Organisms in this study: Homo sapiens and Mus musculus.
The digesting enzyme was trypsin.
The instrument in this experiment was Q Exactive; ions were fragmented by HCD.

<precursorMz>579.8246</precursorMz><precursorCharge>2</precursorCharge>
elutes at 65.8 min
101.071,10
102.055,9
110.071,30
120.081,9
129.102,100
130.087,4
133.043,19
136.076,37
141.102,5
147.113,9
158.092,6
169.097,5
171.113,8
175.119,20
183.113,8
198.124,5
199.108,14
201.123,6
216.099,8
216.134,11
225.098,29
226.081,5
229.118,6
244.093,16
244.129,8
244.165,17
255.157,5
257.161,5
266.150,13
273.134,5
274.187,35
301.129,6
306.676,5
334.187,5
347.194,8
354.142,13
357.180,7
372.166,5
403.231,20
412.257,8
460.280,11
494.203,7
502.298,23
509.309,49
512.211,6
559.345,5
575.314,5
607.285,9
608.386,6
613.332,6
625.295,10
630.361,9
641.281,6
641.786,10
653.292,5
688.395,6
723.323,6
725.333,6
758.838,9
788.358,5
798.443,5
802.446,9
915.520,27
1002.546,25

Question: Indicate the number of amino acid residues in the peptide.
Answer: A total of 11 residues.

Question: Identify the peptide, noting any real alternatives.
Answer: [Carbamidomethyl]-VSGGLEVLAEK - good, 85%

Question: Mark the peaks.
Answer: a1 (129.102) | y9 (915.520) | y10 (1002.546) | y4 (460.280) | a2 (216.134) | Imm-E (102.055) | y1 (147.113) | y3 (347.194) | b2 (244.129) | GGLE internal (357.180) | y6 (688.395) | y5 (559.345) | y1-NH3 (130.087)

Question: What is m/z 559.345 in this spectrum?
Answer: m/z: 559.345 | Ion: y5 | Description: the last 5 residues (VLAEK), charge 1+

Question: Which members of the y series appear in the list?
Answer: y1, y3, y4, y5, y6, y9 and y10.